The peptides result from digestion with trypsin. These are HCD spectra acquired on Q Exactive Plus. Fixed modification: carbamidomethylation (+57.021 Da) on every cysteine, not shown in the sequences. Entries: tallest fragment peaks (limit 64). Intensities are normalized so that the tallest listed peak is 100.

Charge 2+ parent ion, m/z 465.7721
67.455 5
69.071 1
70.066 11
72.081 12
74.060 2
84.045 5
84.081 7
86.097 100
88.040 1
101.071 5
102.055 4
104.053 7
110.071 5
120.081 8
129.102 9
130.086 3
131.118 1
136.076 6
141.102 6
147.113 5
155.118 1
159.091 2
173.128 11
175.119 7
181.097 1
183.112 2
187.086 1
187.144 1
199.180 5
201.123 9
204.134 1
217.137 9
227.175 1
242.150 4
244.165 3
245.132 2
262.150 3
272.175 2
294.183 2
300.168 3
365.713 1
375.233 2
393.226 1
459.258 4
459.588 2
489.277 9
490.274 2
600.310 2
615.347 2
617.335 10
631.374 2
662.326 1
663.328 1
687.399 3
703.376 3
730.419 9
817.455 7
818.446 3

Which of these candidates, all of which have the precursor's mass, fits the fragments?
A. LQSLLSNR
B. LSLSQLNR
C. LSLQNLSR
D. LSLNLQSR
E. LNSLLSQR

C fits best. b and y ions matched in the spectrum: 4 for A, 6 for B, 9 for C, 7 for D and 2 for E.

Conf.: firm, 99%
Identified fragments: 84.045 is immonium Q-NH3, 86.097 is immonium L/I, 101.071 is immonium Q, 173.128 is a2, 175.119 is y1, 183.112 is b2-H2O, 201.123 is b2, 242.150 is internal-LQ, 262.150 is y2, 300.168 is y5-H2O++, 365.713 is y6++, 375.233 is y3, 489.277 is y4, 600.310 is y5-NH3, 617.335 is y5, 730.419 is y6, 817.455 is y7